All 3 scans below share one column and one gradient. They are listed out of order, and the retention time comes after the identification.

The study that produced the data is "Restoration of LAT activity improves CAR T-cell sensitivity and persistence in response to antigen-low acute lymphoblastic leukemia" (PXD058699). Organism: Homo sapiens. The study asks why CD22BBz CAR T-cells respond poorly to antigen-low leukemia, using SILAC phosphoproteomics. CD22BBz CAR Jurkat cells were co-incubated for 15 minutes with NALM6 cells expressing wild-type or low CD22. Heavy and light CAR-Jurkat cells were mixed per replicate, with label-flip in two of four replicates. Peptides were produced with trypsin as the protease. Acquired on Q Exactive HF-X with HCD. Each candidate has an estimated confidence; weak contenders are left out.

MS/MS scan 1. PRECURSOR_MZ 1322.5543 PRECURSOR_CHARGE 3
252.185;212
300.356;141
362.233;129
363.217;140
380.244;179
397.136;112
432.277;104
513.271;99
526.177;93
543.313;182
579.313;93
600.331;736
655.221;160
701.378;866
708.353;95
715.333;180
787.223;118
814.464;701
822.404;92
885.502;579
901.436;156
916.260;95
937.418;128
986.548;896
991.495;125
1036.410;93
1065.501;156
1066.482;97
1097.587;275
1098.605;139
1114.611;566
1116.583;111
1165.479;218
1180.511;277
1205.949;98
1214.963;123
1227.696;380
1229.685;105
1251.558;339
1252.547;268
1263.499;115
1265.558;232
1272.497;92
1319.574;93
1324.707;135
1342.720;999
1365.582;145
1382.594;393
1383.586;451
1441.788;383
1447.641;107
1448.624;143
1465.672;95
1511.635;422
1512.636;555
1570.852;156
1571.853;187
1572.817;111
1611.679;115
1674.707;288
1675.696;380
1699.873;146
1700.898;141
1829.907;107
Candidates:
#1 K[+4.0251]GELM[+15.9949]ENDQDAMEYS[+79.9663]S[+79.9663]EEEEVDLQTALTGYQTK[+4.0251], 0.90
#2 K[+4.0251]GELM[+15.9949]ENDQDAMEY[+79.9663]SS[+79.9663]EEEEVDLQTALTGYQTK[+4.0251], 0.05
Explained peaks, assuming the first:
* 252.185 = y2
* 380.244 = y3
* 543.313 = y4
* 600.331 = y5
* 701.378 = y6
* 814.464 = y7
* 885.502 = y8
* 986.548 = y9
* 1114.611 = y10
* 1227.696 = y11
* 1342.720 = y12
* 1441.788 = y13
* 1699.873 = y15
* 432.277 = b4
* 579.313 = b5
* 708.353 = b6
* 822.404 = b7
* 937.418 = b8
* 1180.511 = b10
* 1251.558 = b11
* 1382.594 = b12
* 1511.635 = b13
* 1674.707 = b14
* 362.233 = y3-18
* 363.217 = y3-17
* 1097.587 = y10-17
* 1324.707 = y12-18
* 1447.641 = b13-64
* 1263.499 = b21-98(2+)
* 1383.586 = b12 isotope
* 1512.636 = b13 isotope
* 1675.696 = b14 isotope
Eluted at 111.8 min

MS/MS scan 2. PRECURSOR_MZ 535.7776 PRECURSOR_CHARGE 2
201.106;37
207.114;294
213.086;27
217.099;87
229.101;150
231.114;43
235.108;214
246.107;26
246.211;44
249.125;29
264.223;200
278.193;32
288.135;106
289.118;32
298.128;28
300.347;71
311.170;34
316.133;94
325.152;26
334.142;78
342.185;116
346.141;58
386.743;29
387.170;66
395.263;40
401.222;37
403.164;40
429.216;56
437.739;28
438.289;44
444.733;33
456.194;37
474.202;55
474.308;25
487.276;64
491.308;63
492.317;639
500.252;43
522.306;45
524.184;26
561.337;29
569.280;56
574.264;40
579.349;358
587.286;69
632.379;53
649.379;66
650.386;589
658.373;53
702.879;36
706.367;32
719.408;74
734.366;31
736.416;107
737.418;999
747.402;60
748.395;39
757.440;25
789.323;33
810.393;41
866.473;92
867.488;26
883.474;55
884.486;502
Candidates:
#1 GEFSASPMLK[+4.0251], 0.99
Explained peaks:
* 264.223 = y2
* 395.263 = y3
* 492.317 = y4
* 579.349 = y5
* 650.386 = y6
* 737.418 = y7
* 884.486 = y8
* 334.142 = b3
* 246.211 = y2-18
* 474.308 = y4-18
* 561.337 = y5-18
* 632.379 = y6-18
* 719.408 = y7-18
* 866.473 = y8-18
* 316.133 = b3-18
* 403.164 = b4-18
* 474.202 = b5-18
* 789.323 = b8-18
* 201.106 = internal-PM-28
* 207.114 = internal-FS-28
* 217.099 = internal-FS-18
* 229.101 = internal-PM
* 235.108 = internal-FS
* 246.107 = internal-SAS
* 342.185 = internal-PML
* 387.170 = internal-ASPM
* 429.216 = internal-SPML
Eluted at 58.2 min

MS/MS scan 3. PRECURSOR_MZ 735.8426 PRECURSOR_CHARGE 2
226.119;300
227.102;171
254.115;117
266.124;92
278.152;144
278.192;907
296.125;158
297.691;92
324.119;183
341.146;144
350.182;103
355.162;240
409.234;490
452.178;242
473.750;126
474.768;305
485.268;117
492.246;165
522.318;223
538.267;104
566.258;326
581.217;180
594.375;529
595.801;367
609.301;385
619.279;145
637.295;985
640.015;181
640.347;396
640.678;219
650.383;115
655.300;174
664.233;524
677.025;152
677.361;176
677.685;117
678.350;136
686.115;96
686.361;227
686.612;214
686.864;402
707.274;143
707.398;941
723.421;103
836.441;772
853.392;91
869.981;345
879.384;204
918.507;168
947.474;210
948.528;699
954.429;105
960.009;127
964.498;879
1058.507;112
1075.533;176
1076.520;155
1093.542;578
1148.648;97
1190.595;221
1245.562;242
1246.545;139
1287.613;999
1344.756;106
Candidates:
#1 LS[+79.9663]PEQEGQLMPR[+6.0201], 0.99
Explained peaks:
* 278.192 = y2
* 409.234 = y3
* 522.318 = y4
* 650.383 = y5
* 707.398 = y6
* 836.441 = y7
* 964.498 = y8
* 1093.542 = y9
* 1190.595 = y10
* 595.801 = y10(2+)
* 947.474 = y8-17
* 473.750 = y8-18(2+)
* 1075.533 = y9-18
* 1076.520 = y9-17
* 538.267 = y9-18(2+)
* 355.162 = internal-PEQ
Eluted at 67.6 min